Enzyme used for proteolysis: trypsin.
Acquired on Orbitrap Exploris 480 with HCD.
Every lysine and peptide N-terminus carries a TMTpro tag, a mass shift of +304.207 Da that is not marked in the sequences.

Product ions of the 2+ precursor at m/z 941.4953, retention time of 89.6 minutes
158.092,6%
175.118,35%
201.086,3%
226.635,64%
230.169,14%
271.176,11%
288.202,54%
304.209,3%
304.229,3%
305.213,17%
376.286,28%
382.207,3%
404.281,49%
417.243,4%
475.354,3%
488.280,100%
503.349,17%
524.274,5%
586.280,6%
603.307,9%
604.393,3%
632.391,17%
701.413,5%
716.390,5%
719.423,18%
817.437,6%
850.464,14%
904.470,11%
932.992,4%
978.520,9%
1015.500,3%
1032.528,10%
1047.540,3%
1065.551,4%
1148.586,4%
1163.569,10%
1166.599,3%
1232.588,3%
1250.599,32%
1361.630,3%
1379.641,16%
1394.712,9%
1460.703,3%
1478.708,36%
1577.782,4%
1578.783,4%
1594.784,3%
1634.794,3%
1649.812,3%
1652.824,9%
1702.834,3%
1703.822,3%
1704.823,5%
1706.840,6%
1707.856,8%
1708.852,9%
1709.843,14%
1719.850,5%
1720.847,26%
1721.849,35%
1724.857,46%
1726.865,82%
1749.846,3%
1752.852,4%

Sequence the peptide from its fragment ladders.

The precursor m/z of 941.4953 at charge 2+ translates to a neutral mass of 1880.976 Da.

We read the y series from the C-terminus, starting from water plus a proton (19.018):
y1 175.118: +156.100 = R
y2 288.202: +113.084 = L/I
y3 417.243: +129.041 = E
y4 488.280: +71.037 = A
y5 603.307: +115.027 = D
y6 716.390: +113.083 = L/I
y7 817.437: +101.047 = T
y8 904.470: +87.033 = S
y9 1032.528: +128.058 = Q
y10 1163.569: +131.041 = M
y11 1250.599: +87.030 = S
y12 1379.641: +129.042 = E
y13 1478.708: +99.067 = V
Intact peptide (MH+) less the final y ion: 403.28 = V with the terminal +304.21

b ladder, starting at 1.007 for a proton, read from the N-terminus:
b1 404.281: +403.274 = V with the terminal +304.21
b2 503.349: +99.068 = V
b3 632.391: +129.042 = E
b4 719.423: +87.032 = S
b5 850.464: +131.041 = M
b6 978.520: +128.056 = Q
b7 1065.551: +87.031 = S
b8 1166.599: +101.048 = T
b10 1394.712: +228.113 = maybe D + L/I, or E + V, or M + P; order not shown
b12 1594.784: +200.072 = maybe A + E, or C + P; order not shown
(MH+ - H2O) less the final b ion: 269.19 = maybe L/I + R; order not shown

Record: peptide VVESMQSTLDAEIR, matched; mass 1880.984 Da, calculated. Note that the steps do not separate L from I.

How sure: 0.99
Assignments: 488.280 y(4) | 288.202 y(2) | 404.281 b(1) | 1478.708 y(13) | 175.118 y(1) | 1250.599 y(11) | 376.286 a(1) | 719.423 b(4) | 503.349 b(2) | 632.391 b(3) | 305.213 intact tag | 1379.641 y(12) | 850.464 b(5) | 271.176 y(2)-NH3 | 904.470 y(8) | 1163.569 y(10) | 1032.528 y(9) | 1394.712 b(10) | 603.307 y(5) | 978.520 b(6) | 817.437 y(7) | 158.092 y(1)-NH3 | 586.280 y(5)-NH3 | 701.413 b(4)-H2O | 716.390 y(6) | 417.243 y(3) | 1148.586 b(8)-H2O | 1065.551 b(7) | 1361.630 y(12)-H2O | 475.354 a(2) | 1594.784 b(12) | 604.393 a(3) | 1232.588 y(11)-H2O | 201.086 internal-AE | 1460.703 y(13)-H2O | 1047.540 b(7)-H2O | 1015.500 y(9)-NH3 | 1166.599 b(8)